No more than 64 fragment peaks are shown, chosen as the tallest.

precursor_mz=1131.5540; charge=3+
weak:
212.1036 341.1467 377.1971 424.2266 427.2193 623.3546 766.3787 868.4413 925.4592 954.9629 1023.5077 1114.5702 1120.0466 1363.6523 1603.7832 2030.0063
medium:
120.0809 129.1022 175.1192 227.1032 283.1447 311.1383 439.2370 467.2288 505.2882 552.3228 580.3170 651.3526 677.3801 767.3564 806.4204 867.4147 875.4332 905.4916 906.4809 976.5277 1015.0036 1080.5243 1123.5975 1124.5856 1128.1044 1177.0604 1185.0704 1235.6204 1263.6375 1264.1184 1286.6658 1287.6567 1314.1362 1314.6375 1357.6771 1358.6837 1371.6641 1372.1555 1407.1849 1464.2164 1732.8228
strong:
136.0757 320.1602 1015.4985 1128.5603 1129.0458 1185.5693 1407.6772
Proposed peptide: GVYFLADTGVNPEPTVEN[+0.9840]MAYFAVETAKMAR - 75%; alternatively none of these - 25%
Observed mass: 3391.640 Da
Matched peaks:
m/z 1015.4985: y(18)(2+)
m/z 136.0757: Imm-Y
m/z 1185.5693: y(21)(2+)
m/z 320.1602: b(3)
m/z 1407.6772: y(26)(2+) 13C
m/z 129.1022: a(2)
m/z 1372.1555: y(25)(2+) 13C
m/z 1123.5975: y(10)
m/z 1358.6837: y(12) 13C
m/z 1314.6375: y(24)(2+) 13C
m/z 976.5277: y(9)
m/z 467.2288: b(4)
m/z 1286.6658: y(11)
m/z 1407.1849: y(26)(2+)
m/z 806.4204: y(7)
m/z 283.1447: internal-YF-28
m/z 311.1383: internal-YF
m/z 439.2370: a(4)
m/z 1357.6771: y(12)
m/z 677.3801: y(6)
m/z 867.4147: b(8)
m/z 905.4916: y(8)
m/z 580.3170: b(5)
m/z 552.3228: a(5)
m/z 651.3526: b(6)
m/z 175.1192: y(1)
m/z 1732.8228: y(15)
m/z 1177.0604: y(21)-17(2+)
m/z 120.0809: Imm-F
m/z 1371.6641: y(25)(2+)
m/z 1314.1362: y(24)(2+)
m/z 505.2882: y(4)
m/z 227.1032: internal-PE
m/z 2030.0063: y(18)
m/z 1603.7832: y(14)
m/z 377.1971: y(3)
m/z 424.2266: internal-YFL
m/z 212.1036: internal-NP
m/z 427.2193: internal-EPTV
m/z 1023.5077: b(10)
m/z 623.3546: a(6)
m/z 341.1467: internal-NPE
m/z 766.3787: b(7)
m/z 1363.6523: b(13)

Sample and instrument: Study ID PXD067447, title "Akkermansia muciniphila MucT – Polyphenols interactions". Source organism: Akkermansia muciniphila ATCC BAA-835. Sample conditions: strain: MucT (ATCC BAA-835); material: cells; medium: basal medium; treatment: vehicle control; time: 12 h. Protease used: trypsin. Mass spectrometer: Orbitrap Exploris 480. Fragmentation method: HCD.